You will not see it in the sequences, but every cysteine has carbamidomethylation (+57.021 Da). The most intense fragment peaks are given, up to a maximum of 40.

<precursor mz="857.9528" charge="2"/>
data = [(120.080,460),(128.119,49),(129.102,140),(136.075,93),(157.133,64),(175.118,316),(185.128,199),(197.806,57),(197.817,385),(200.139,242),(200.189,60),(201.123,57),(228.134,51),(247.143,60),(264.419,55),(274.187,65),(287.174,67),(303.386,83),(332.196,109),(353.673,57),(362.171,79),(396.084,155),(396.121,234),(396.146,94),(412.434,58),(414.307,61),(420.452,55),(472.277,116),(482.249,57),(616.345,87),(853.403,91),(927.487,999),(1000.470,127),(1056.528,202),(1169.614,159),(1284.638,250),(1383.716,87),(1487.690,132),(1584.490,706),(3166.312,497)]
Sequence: AIFVDLEPNVVDEVR
Confidence: firm, 99%
Modified residues: none
Molecular formula: C77H123N19O25
Monoisotopic mass: 1713.8938 Da
Bonds covered: 8 of 14
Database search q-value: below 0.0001
Precursor neutral mass: 1713.891 Da
Order not shown by the fragments: A1-I2, P8-E13
Ion assignments:
| m/z | ion |
|---|---|
| 927.49 | y8 |
| 120.08 | immonium F |
| 175.12 | y1 |
| 1284.64 | y11 |
| 1056.53 | y9 |
| 185.13 | b2 |
| 1169.61 | y10 |
| 332.20 | b3 |
| 1383.72 | y12 |
| 362.17 | int(FVD) |
| 274.19 | y2 |
| 157.13 | a2 |
| 247.14 | int(FV) |

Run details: The biological material was derived from Schistosoma mansoni. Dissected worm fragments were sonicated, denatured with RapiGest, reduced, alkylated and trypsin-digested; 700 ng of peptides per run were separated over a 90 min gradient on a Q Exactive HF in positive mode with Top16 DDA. Sample conditions: material: esophageal fragment of adult worm; time: adult, 45 days after mouse infection. Digestion was done with trypsin. Instrument | Q Exactive HF.